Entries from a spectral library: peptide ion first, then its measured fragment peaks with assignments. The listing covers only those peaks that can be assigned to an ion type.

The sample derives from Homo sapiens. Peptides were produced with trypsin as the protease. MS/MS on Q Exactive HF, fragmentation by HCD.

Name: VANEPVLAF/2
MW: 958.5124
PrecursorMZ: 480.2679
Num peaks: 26
70.066 21 imm(P)
72.082 32 imm(V)
84.046 5 imm(E-18)
86.097 100 imm(L/I)
87.056 6 imm(N)
102.056 3 imm(E)
120.082 60 imm(F)
143.119 7 a2
157.135 4 internal LA-28
166.087 73 y1
169.134 8 internal PV-28
171.114 6 b2
185.130 6 internal LA
186.089 3 internal AN
197.130 12 internal PV
237.125 23 y2
244.096 7 internal NE
285.158 5 b3
310.216 10 internal PVL
381.254 5 internal PVLA
414.201 10 b4
494.226 6 b5-17
511.258 6 b5
593.300 3 b6-17
610.320 13 b6
723.409 4 b7
How sure: high

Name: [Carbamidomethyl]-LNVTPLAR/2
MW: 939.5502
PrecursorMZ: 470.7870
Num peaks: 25
70.066 24 imm(P)
72.082 33 imm(V)
74.061 4 imm(T)
86.097 57 imm(L/I)
87.056 3 imm(N)
143.119 100 a1
157.134 3 internal LA-28
158.092 3 y1-17
171.115 4 b1
173.129 3 internal VT-28
175.120 19 y1
185.128 3 internal LA
201.125 4 internal VT
211.147 2 internal PL
228.650 2 y4^2
246.157 2 y2
257.164 2 a2
285.157 20 b2
384.220 3 b3
456.296 30 y4
462.273 2 precursor-17^2
557.344 24 y5
656.413 27 y6
753.425 7 y7-17
770.456 25 y7
How sure: fairly high

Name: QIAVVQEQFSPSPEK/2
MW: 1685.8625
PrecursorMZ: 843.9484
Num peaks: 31
120.081 23 imm(F)
129.103 40 y1-18
130.087 15 y1-17
143.119 31 internal AV-28
147.114 31 y1
171.113 18 internal AV
214.156 100 a2
224.140 15 b2-18
228.136 17 internal VQ
242.152 44 b2
295.179 30 b3-18
296.164 30 b3-17
313.189 60 b3
373.211 53 y3
394.253 24 b4-18
395.234 46 b4-17
412.263 30 b4
460.250 17 y4
557.296 68 y5
644.328 49 y6
791.393 30 y7
834.944 49 precursor-18^2
835.437 66 precursor-17^2
902.430 17 y8-17
919.450 23 y8
1048.499 47 y9
1176.565 61 y10
1275.629 87 y11
1296.642 17 b12-18
1374.705 27 y12
1445.714 55 y13
How sure: high